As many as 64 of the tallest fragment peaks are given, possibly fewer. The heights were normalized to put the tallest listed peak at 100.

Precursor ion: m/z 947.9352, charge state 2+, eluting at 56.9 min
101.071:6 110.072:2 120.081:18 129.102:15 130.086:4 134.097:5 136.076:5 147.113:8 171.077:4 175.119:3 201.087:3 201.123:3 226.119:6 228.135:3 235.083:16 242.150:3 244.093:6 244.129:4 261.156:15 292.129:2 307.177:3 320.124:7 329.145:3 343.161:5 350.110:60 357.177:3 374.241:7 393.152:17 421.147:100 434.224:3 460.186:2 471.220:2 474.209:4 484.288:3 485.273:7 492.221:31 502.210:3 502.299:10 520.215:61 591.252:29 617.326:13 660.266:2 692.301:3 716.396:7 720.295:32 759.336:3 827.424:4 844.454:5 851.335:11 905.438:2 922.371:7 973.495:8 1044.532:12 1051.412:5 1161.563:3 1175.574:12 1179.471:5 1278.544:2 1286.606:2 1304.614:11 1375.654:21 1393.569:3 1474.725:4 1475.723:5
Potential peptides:
1. HN(-nh3)DAVAEMAEQVDQLNK, more likely than not
Neutral mass: 1893.856 Da
Peaks accounted for: 147.11 -> y1, 261.16 -> y2, 374.24 -> y3, 502.30 -> y4, 617.33 -> y5, 716.40 -> y6, 844.45 -> y7, 973.50 -> y8, 1044.53 -> y9, 1175.57 -> y10, 1304.61 -> y11, 1375.65 -> y12, 1474.73 -> y13, 235.08 -> b2, 350.11 -> b3, 421.15 -> b4, 520.22 -> b5, 591.25 -> b6, 720.30 -> b7, 851.34 -> b8, 922.37 -> b9, 1051.41 -> b10, 1179.47 -> b11, 1278.54 -> b12, 1393.57 -> b13, 129.10 -> y1-H2O, 130.09 -> y1-NH3, 244.13 -> y2-NH3, 484.29 -> y4-H2O, 485.27 -> y4-NH3, 827.42 -> y7-NH3, 1286.61 -> y11-H2O, 502.21 -> b5-H2O, 393.15 -> a4, 492.22 -> a5, 692.30 -> a7, 201.09 -> int(AE), 228.14 -> int(QV), 242.15 -> int(QL), 244.09 -> int(DQ), 329.15 -> int(AEQ), 343.16 -> int(QVD), 357.18 -> int(EQV), 460.19 -> int(MAEQ), 471.22 -> int(QVDQ), 101.07 -> imm Q, 110.07 -> imm H, 1475.72 -> y13 M+1

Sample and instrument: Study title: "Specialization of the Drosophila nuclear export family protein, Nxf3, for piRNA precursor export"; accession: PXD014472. The sample originates from Drosophila melanogaster. Experimental condition: strain: w1118; material: ovary; genotype: wild type (control); time: 3-5 days old; treatment: Nxf3 immunoprecipitation; extract: anti-Nxf3 immunoprecipitate, on-bead trypsin digest. Digestion was done with trypsin. Mass spectrometer: Q Exactive HF. Fragmentation method: HCD.